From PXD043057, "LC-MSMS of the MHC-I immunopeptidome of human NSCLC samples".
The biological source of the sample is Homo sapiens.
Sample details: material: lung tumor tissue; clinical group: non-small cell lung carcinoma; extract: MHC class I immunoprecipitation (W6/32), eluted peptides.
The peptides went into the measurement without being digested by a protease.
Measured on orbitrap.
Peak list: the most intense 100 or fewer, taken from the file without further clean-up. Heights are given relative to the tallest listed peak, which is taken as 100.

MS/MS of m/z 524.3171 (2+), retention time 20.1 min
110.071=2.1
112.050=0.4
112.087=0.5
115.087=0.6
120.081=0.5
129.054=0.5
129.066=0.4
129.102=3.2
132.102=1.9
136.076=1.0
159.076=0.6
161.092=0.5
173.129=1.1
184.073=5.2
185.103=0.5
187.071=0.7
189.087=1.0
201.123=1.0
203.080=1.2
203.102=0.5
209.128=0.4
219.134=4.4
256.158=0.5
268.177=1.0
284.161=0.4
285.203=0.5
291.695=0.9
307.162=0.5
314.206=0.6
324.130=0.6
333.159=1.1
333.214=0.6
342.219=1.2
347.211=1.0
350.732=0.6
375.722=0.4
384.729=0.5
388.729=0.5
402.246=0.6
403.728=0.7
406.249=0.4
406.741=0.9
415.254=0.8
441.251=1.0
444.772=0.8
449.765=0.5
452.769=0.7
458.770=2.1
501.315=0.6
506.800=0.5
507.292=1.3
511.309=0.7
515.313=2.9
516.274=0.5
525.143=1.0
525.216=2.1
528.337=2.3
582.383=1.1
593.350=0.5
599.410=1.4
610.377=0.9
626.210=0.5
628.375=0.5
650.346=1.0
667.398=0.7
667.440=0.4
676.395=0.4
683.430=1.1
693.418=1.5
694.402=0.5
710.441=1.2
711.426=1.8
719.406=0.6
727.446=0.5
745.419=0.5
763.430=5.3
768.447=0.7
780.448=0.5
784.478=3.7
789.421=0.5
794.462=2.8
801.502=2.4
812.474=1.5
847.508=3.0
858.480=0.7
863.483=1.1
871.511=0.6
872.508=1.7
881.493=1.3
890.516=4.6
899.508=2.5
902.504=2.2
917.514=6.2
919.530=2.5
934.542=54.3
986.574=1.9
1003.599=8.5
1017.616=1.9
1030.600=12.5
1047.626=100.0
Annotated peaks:
112.087,immonium R-NH3
132.102,y1+
201.123,y2-H2O+
219.134,y2+
256.158,b4-NH3++
268.177,b2-NH3+
285.203,b2+
314.206,b5++
406.249,b7-H2O++
406.741,b7-NH3++
415.254,b7++
449.765,b8-H2O++
458.770,b8++
511.309,b4-NH3+
515.313,p-H2O++
528.337,b4+
610.377,b5-NH3+
676.395,y6+
710.441,b6-H2O+
711.426,b6-NH3+
745.419,y7-H2O+
763.430,y7+
812.474,b7-NH3+
899.508,b8-NH3+
902.504,y8-NH3+
919.530,y8+
1047.626,p+
Best hit: KRSRVTTSL (0.90)
Mods: none | Calculated monoisotopic mass: 1046.6196 Da | Error: +0.0 ppm | Cleavages seen: 7 of 8 | Protein: Serine/threonine-protein kinase VRK3 (VRK3, Q8IV63) | Species: Homo sapiens | Order not fixed by the main ion series: none